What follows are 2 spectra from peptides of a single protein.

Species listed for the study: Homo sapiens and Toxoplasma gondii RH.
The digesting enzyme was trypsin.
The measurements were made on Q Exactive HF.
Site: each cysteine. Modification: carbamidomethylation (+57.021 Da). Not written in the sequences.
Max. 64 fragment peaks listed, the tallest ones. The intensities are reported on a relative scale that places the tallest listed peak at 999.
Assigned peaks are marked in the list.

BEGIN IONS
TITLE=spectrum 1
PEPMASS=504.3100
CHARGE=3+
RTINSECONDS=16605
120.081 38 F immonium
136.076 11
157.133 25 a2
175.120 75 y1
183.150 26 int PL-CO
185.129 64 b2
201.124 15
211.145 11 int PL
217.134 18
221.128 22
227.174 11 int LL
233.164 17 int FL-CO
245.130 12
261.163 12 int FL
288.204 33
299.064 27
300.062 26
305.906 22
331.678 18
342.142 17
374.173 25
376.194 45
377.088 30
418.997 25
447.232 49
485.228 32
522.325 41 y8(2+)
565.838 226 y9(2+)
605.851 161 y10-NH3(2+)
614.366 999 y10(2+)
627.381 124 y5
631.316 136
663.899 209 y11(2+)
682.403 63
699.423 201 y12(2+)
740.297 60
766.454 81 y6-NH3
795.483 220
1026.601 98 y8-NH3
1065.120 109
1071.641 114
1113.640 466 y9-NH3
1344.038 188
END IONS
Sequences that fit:
1) LAVPSFLRPLLER (99%)

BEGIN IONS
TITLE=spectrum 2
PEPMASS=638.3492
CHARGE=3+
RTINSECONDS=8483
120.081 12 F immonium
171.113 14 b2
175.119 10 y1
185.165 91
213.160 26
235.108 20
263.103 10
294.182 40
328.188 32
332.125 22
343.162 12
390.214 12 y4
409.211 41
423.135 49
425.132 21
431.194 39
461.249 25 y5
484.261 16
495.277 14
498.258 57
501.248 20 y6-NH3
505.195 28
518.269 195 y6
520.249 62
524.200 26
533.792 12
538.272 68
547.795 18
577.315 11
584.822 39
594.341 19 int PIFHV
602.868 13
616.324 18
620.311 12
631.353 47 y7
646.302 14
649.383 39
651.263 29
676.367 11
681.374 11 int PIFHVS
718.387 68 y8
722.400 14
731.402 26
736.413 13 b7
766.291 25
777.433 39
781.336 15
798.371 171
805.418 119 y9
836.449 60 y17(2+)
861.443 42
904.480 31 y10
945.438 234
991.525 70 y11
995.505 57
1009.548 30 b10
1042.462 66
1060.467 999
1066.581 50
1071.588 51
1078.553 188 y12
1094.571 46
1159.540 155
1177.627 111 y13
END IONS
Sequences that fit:
1) LGAPIFHVSSVSSLGASGAR (99%)

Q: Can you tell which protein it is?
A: WD domain, G-beta repeat-containing protein (BN1205_100150, B6K9H0, Toxoplasma gondii).

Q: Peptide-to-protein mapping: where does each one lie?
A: LGAPIFHVSSVSSLGASGAR (520-539), LAVPSFLRPLLER (729-741).

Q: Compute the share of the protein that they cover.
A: Of the 1462 residues in the protein, the peptides cover 33, or 2%.